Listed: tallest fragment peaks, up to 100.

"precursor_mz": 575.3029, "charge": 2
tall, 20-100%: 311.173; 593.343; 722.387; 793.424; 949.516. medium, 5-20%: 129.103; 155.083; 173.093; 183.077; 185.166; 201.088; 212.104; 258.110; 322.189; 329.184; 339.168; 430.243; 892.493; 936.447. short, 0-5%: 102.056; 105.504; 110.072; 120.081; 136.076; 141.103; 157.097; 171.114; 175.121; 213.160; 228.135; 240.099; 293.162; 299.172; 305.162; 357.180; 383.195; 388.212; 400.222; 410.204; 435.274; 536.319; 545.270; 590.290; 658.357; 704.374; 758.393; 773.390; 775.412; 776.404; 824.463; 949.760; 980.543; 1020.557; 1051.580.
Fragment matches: 175.121 = y1 | 322.189 = y2 | 435.274 = y3 | 536.319 = y4 | 593.343 = y5 | 722.387 = y6 | 793.424 = y7 | 892.493 = y8 | 949.516 = y9 | 1020.557 = y10 | 201.088 = b2 | 258.110 = b3 | 357.180 = b4 | 305.162 = y2-NH3 | 704.374 = y6-H2O | 775.412 = y7-H2O | 776.404 = y7-NH3 | 388.212 = y7-H2O^2 | 183.077 = b2-H2O | 240.099 = b3-H2O | 339.168 = b4-H2O | 410.204 = b5-H2O | 102.056 = a1 | 173.093 = a2 | 329.184 = a4 | 129.103 = internal GV-CO | 157.097 = internal GV | 171.114 = internal VA | 228.135 = internal AGV | 299.172 = internal AGVA | 120.081 = immonium F
Proposed sequence: EAGVAEGTIFR
Match confidence: 0.99
Next best: none
Calculated monoisotopic mass: 1148.5826 Da
Bonds covered: 10 of 10
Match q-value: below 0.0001
Taxon: Nitratidesulfovibrio vulgaris
Neutral mass: 1148.591 Da
Order not fixed by the main ion series: none

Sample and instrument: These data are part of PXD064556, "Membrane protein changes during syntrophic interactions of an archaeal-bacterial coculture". Organisms in this study: Nitratidesulfovibrio vulgaris str. Hildenborough and Methanococcus maripaludis S2. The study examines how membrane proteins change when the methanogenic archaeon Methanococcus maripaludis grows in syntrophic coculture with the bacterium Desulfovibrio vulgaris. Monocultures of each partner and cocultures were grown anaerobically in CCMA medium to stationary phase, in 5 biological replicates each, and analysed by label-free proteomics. The sample: material: whole cells; medium: CCMA medium, anaerobic, 37 °C; time: stationary phase. The peptides come from proteins digested with trypsin. Fragmentation was carried out by HCD, with Orbitrap Exploris 480 as the instrument.